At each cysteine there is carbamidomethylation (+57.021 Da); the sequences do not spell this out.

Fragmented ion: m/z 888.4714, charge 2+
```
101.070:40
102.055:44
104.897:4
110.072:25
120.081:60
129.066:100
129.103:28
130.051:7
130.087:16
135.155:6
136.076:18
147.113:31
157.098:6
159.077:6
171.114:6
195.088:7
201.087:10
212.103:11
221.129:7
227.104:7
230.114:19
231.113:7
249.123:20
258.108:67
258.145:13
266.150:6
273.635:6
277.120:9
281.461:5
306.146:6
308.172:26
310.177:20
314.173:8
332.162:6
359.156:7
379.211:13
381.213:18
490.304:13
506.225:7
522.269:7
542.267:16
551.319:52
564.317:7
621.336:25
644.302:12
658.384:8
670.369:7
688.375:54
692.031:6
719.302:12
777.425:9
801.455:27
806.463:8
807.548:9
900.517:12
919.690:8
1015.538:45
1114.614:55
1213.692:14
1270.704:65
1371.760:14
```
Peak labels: 147.113 (y1 +K) | 310.177 (y2 +Y) | 381.213 (y3 +A) | 551.319 (y5 +GI) | 688.375 (y6 +H) | 801.455 (y7 +L) | 900.517 (y8 +V) | 1114.614 (y10 +VD) | 1213.692 (y11 +V) | 1270.704 (y12 +G) | 1371.760 (y13 +T) | 129.066 (b2 +GA) | 258.108 (b3 +E) | 506.225 (b5 +FT) | 129.103 (y1-H2O) | 130.087 (y1-NH3) | 644.302 (b7-H2O) | 101.070 (a2) | 230.114 (a3) | 157.098 (GV internal) | 159.077 (TG internal) | 171.114 (GI internal) | 195.088 (HG internal) | 201.087 (AE internal) | 221.129 (FT-CO internal) | 231.113 (FT-H2O internal) | 249.123 (FT internal) | 258.145 (TGV internal) | 277.120 (EF internal) | 306.146 (FTG internal) | 308.172 (LHG internal) | 314.173 (VVD internal) | 379.211 (HGIA internal) | 102.055 (Imm-E) | 110.072 (Imm-H) | 120.081 (Imm-F) | 136.076 (Imm-Y)
Candidate: GAEFTGVVDVLHGIAYK
Probability correct: 99%
Alternatives: none found
Molecular formula: C82H126N20O24
Monoisotopic mass: 1774.9254 Da
Error: +1.6 ppm
From protein: Elongation factor G (TPE_1984, S6A120)
Position in protein: 167-183
Neutral mass: 1774.928 Da

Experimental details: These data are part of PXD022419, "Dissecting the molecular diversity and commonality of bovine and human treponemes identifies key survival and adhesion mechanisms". Recorded for this sample: organism: Treponema pedis; material: cell pellet. The proteins underwent trypsin digestion. The measurements were made on Q Exactive.